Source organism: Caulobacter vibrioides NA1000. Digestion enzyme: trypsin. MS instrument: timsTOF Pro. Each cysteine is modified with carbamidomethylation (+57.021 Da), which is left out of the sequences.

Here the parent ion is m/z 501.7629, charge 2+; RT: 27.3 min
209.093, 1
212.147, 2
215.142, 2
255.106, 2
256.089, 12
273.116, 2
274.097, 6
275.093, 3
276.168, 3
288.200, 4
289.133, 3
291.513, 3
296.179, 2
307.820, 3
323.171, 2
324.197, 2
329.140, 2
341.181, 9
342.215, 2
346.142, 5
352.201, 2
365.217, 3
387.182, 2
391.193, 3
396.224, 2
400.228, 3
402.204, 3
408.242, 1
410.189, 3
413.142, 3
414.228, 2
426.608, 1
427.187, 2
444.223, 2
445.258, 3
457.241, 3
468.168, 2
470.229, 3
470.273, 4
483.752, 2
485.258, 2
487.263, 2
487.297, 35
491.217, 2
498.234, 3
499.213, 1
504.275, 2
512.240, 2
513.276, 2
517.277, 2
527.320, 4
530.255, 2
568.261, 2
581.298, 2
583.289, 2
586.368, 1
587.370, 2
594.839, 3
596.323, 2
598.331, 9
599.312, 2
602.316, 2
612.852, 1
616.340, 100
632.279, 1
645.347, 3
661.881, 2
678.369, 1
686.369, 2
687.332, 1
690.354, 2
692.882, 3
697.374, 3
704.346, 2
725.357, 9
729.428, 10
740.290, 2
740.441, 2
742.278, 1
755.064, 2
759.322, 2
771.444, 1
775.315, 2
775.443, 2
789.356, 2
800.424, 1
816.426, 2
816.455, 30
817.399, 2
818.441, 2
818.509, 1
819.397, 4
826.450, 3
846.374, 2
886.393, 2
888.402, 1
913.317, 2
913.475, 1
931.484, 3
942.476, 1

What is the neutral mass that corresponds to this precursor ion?
Evaluating 2 × (m/z − 1.00728) gives 1001.511 Da.

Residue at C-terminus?
Arginine, i.e. R.

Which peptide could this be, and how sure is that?
ADSIEQALR
How sure: almost certain, 99%
Could also be: none close

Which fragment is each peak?
256.089 (b3-18); 288.200 (y2); 342.215 (y3-17); 365.217 (y6(2+)); 387.182 (b4); 457.241 (y8-18(2+)); 470.273 (y4-17); 487.297 (y4); 598.331 (y5-18); 599.312 (y5-17); 616.340 (y5); 729.428 (y6); 816.455 (y7); 913.475 (y8-18); 931.484 (y8)

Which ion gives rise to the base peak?
m/z: 616.340 | Ion: y5 | Description: the last 5 residues (EQALR), charge 1+

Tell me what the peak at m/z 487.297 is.
m/z 487.297 is identified as y4, representing the last 4 residues (QALR), charge 1+.

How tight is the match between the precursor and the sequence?
m/z calculated: 501.7644. Resulting error: -2.9 ppm.

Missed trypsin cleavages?
No.